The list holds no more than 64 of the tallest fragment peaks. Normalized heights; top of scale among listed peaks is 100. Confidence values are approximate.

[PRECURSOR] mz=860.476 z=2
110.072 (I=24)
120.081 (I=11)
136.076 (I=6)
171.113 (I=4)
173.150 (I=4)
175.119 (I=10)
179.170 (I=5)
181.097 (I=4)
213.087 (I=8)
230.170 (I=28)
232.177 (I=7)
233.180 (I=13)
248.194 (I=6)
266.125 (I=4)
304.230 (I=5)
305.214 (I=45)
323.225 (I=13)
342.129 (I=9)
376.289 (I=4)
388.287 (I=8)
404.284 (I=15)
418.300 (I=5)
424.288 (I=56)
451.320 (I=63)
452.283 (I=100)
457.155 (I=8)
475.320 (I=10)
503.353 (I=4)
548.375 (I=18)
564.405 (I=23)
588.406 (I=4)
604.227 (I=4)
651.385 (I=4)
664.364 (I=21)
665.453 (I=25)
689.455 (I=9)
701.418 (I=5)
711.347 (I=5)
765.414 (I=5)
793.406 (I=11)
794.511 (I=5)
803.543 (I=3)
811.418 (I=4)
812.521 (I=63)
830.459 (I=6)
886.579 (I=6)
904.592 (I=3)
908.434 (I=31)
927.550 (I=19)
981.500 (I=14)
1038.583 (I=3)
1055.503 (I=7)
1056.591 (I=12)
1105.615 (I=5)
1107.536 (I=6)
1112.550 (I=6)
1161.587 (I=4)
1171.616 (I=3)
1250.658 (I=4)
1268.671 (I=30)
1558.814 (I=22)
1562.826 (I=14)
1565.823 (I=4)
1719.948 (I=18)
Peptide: (tmtpro)-FPDEN(deam)FTLK(tmtpro) (confidence 99%)
Chemical formula: C68[13C]14H124N12[15N]4O23
Protein match: Peptidyl-prolyl cis-trans isomerase F, mitochondrial (PPIF, P30405)
Organism: Homo sapiens
Observed mass: 1718.937 Da
Order taken from the database: none
Assignments: 120.081 = Imm-F | 213.087 = internal PD | 305.214 = tag ion | 342.129 = internal PDE | 424.288 = a1 | 451.320 = y1 | 452.283 = b1 | 457.155 = internal PDEN(deam) | 564.405 = y2 | 604.227 = internal PDEN(deam)F | 664.364 = b3 | 665.453 = y3 | 765.414 = a4 | 793.406 = b4 | 794.511 = y4-H2O | 812.521 = y4 | 908.434 = b5 | 927.550 = y5 | 1038.583 = y6-H2O | 1055.503 = b6 | 1056.591 = y6 | 1171.616 = y7 | 1250.658 = y8-H2O | 1268.671 = y8 | 1719.948 = prec

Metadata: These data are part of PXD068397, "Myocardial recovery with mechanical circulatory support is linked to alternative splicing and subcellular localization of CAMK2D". Species: Homo sapiens. The protease here was trypsin. Acquisition was done on Q Exactive HF-X. Charge deconvolution was applied to those fragments whose charge was readable.